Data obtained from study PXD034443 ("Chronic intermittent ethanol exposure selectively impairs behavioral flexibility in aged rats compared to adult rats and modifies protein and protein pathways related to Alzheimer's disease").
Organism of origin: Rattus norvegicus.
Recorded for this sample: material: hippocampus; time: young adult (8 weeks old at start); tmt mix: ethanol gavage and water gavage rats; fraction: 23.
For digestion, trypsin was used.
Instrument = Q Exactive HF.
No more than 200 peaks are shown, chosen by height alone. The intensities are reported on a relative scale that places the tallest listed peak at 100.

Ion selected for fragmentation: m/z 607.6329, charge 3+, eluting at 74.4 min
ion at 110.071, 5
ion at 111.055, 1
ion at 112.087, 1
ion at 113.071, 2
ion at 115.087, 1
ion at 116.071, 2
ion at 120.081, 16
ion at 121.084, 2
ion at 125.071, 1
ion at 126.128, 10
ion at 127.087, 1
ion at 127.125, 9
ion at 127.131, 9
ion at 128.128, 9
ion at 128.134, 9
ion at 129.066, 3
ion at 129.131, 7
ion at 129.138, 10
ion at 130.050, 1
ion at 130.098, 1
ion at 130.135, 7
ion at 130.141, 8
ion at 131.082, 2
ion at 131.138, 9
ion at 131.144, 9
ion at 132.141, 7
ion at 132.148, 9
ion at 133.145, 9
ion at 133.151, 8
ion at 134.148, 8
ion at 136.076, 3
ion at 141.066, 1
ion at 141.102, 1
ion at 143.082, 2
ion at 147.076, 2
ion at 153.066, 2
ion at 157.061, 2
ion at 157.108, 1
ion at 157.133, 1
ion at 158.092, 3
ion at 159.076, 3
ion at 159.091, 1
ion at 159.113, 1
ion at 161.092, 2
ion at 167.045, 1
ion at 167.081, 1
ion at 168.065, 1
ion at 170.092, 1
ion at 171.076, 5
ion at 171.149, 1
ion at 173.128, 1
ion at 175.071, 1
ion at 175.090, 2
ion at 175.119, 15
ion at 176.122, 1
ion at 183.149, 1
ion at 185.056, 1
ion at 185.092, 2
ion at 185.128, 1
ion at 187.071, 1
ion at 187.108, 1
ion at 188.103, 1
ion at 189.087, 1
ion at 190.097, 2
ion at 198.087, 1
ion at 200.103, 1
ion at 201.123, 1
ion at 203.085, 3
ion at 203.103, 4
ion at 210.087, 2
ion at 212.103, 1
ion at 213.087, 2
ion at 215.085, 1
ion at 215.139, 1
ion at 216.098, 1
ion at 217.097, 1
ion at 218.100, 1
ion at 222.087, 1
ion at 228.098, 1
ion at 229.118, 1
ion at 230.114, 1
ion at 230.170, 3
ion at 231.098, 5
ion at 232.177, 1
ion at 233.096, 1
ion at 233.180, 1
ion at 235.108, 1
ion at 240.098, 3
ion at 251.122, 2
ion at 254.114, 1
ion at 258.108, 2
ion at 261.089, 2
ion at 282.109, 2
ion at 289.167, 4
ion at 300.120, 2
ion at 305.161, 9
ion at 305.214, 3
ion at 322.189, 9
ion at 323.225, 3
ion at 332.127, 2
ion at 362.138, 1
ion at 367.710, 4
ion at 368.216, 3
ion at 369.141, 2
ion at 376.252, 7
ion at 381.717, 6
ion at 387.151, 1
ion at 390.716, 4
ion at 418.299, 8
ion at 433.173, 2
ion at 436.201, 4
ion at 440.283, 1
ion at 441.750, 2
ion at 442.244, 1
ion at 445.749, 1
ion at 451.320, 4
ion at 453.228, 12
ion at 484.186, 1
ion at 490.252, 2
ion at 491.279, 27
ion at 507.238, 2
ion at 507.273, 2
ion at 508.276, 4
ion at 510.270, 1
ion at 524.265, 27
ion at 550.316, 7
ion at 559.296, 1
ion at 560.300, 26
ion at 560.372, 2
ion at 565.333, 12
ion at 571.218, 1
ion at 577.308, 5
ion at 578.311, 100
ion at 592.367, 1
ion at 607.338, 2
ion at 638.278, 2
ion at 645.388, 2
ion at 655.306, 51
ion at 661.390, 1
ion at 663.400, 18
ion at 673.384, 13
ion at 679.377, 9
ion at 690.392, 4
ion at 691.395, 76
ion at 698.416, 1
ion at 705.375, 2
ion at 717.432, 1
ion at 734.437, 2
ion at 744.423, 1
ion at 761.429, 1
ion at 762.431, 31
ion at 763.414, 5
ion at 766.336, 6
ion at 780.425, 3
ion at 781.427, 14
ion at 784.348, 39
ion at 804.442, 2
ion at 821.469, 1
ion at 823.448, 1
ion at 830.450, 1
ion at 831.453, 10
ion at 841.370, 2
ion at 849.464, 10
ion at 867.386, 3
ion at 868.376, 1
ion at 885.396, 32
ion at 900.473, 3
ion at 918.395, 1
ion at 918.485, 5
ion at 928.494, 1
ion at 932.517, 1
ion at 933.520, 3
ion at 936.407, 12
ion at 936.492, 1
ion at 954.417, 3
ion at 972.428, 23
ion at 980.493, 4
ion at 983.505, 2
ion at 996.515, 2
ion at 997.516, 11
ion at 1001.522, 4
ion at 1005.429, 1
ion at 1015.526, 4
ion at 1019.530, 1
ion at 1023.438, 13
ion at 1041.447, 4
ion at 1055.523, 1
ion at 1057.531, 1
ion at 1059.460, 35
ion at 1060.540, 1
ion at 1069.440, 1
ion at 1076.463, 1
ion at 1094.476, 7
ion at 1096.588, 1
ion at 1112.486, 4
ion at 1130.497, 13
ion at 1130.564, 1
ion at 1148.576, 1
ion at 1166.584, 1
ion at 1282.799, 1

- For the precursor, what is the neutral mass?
  1819.877 Da, i.e. (m/z − 1.00728) × 3.

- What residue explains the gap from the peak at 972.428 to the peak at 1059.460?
  Spacing 87.032 -> serine (S), residue mass 87.032.

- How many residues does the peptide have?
  Residue count: 14.

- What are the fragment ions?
  112.087 = immonium R-NH3, 120.081 = immonium F, 121.084 = immonium F isotope, 126.128 = reporter ion, 127.125 = reporter ion, 127.131 = reporter ion, 128.128 = reporter ion, 128.134 = reporter ion, 129.131 = reporter ion, 129.138 = reporter ion, 130.135 = reporter ion, 130.141 = reporter ion, 131.082 = internal AS-CO, 131.138 = reporter ion, 131.144 = reporter ion, 132.141 = reporter ion, 132.148 = reporter ion, 133.145 = reporter ion, 133.151 = reporter ion, 134.148 = reporter ion, 141.066 = internal AS-H2O, 147.076 = internal SS-CO, 157.061 = internal SS-H2O, 157.108 = y1-H2O, 157.133 = internal LA-CO, 158.092 = y1-NH3, 159.076 = internal AS, 161.092 = internal ST-CO, 171.076 = internal ST-H2O, 173.128 = internal SL-CO, 175.071 = internal SS, 175.090 = internal MA-CO, 175.119 = y1, 176.122 = y1 isotope, 185.128 = internal LA, 189.087 = internal ST, 201.123 = internal SL, 203.085 = internal MA, 203.103 = internal TE-CO, 213.087 = internal TE-H2O, 231.098 = internal TE, 233.096 = internal EM-CO, 261.089 = internal EM, 305.161 = y2-NH3, 305.214 = whole tag, 322.189 = y2, 332.127 = internal EMA, 362.138 = internal TEM, 376.252 = b1, 433.173 = internal TEMA, 436.201 = y3-NH3, 453.228 = y3, 491.279 = b2, 507.238 = y4-NH3, 524.265 = y4, 550.316 = a3, 560.300 = b3-H2O, 578.311 = b3, 638.278 = y5-NH3, 655.306 = y5, 663.400 = a4, 673.384 = b4-H2O, 691.395 = b4, 734.437 = a5, 744.423 = b5-H2O, 762.431 = b5, 766.336 = y6-H2O, 784.348 = y6, 821.469 = a6, 831.453 = b6-H2O, 849.464 = b6, 867.386 = y7-H2O, 868.376 = y7-NH3, 885.396 = y7, 918.485 = b7-H2O, 936.492 = b7, 954.417 = y8-H2O, 972.428 = y8, 1019.530 = b8-H2O, 1041.447 = y9-H2O, 1059.460 = y9, 1112.486 = y10-H2O, 1130.497 = y10, 1148.576 = b9-H2O, 1166.584 = b9

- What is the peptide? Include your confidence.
  (tmtpro)-ADSLASSTEMAMFR - almost certain

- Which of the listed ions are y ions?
  y1, y2, y3, y4, y5, y6, y7, y8, y9 and y10.

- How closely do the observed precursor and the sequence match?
  Expected m/z 607.6329; deviation 0.0 ppm.

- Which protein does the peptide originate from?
  Leucine-rich repeat-containing protein 7 (Lrrc7, P70587), residues 1116 to 1129 (not unique: other genes encoding it, 4).